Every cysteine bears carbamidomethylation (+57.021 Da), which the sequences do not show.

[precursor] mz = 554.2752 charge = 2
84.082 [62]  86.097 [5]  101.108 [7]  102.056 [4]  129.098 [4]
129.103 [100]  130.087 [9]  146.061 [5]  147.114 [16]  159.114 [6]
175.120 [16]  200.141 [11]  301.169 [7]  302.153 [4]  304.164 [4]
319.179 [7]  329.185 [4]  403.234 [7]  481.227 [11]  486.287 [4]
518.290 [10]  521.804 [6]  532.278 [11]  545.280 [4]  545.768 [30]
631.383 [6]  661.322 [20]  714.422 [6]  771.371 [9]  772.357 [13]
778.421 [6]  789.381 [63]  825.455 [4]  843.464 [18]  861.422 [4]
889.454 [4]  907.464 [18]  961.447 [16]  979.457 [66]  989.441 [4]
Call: no confident match
Precursor neutral mass: 1106.536 Da

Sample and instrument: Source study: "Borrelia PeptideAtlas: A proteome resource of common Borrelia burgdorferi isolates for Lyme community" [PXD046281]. Taxon: Borreliella burgdorferi. Recorded for this sample: run type: fraction series; strain: B31-5A4; extract: total proteome, high pH reversed-phase fractionation; fraction: fraction 6.